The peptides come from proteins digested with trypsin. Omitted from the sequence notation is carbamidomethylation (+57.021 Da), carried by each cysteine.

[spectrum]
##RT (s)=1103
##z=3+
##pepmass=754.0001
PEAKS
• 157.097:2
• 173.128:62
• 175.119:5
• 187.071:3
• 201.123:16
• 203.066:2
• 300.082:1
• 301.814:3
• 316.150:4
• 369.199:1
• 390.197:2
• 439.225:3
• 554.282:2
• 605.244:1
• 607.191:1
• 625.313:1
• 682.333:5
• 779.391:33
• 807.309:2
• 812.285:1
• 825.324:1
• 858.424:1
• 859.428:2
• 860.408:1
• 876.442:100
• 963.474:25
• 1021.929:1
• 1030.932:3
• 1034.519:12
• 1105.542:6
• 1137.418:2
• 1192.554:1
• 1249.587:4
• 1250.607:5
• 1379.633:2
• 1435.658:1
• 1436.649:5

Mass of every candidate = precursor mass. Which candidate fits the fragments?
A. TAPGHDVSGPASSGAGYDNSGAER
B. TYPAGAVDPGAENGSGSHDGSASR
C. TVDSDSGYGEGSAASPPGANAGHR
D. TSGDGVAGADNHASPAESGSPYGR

C, which is TVDSDSGYGEGSAASPPGANAGHR.

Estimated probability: 0.99
What each peak is:
* 876.442 = y9
* 173.128 = a2
* 779.391 = y8
* 963.474 = y10
* 201.123 = b2
* 1034.519 = y11
* 1105.542 = y12
* 175.119 = y1
* 682.333 = y7
* 316.150 = b3
* 1249.587 = y14
* 187.071 = int GE
* 859.428 = y9-NH3
* 390.197 = y8(2+)
* 203.066 = int DS
* 1137.418 = b12-H2O
* 554.282 = y5
* 807.309 = b8-H2O
* 1021.929 = y22-NH3(2+)
* 1435.658 = y16
* 605.244 = b6
* 369.199 = y3
* 825.324 = b8
* 625.313 = y6